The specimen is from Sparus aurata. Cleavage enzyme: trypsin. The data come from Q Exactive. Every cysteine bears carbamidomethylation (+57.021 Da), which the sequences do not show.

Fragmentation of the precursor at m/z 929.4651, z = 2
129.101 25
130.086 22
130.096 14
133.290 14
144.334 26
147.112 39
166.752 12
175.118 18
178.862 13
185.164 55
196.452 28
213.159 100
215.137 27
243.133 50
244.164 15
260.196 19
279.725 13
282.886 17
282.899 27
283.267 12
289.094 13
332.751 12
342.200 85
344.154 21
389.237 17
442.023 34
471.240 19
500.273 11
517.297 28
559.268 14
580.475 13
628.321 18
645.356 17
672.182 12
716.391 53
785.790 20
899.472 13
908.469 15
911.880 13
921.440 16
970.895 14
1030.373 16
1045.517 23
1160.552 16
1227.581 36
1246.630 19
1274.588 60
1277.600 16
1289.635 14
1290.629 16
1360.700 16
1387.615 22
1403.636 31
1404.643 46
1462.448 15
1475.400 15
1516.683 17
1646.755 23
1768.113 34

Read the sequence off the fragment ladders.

The precursor has m/z 929.4651 and charge 2+, which gives a neutral mass of 1856.916 Da.

y ladder, read from the C-terminal end, beginning with water plus a proton (19.018):
y1 147.112: +128.094 = K
y2 260.196: +113.084 = L/I
y3 389.237: +129.041 = E
y4 517.297: +128.060 = Q
y5 645.356: +128.059 = Q
y6 716.391: +71.035 = A
y? 1045.517: +329.126 = a gap (residues unknown)
y? 1160.552: +115.035 = D
y? 1274.588: +114.036 = N
y? 1403.636: +129.048 = E
The last y ion falls 454.29 short of MH+, which corresponds to a gap (residues unknown)

Reading from the N-terminal end, the b series starts at a proton (1.007):
b2 213.159: +212.152 = a gap, perhaps L/I + V
b3 342.200: +129.041 = E

Given the precursor mass, the b ion at 342.200 and the y ion at 1403.636 break bonds that are 113.09 apart: L/I

Result: {212.152}ELEND{329.126}AQQELK, incomplete where a mass is shown. Mass does not tell L from I, so L stands for either.

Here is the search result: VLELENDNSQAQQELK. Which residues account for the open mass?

212.152 = VL (calculated 212.152)
329.126 = NSQ (calculated 329.134)
Calculated mass 1856.912 Da; observed 1856.916 Da.

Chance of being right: 99%
Fragment annotation: 129.101 is y1-H2O | 130.086 is y1-NH3 | 147.112 is y1 | 185.164 is a2 | 213.159 is b2 | 215.137 is internal LE-CO | 243.133 is internal LE | 260.196 is y2 | 342.200 is b3 | 389.237 is y3 | 500.273 is y4-NH3 | 517.297 is y4 | 628.321 is y5-NH3 | 645.356 is y5 | 716.391 is y6 | 1045.517 is y9 | 1160.552 is y10 | 1274.588 is y11 | 1403.636 is y12 | 1404.643 is y12 isotope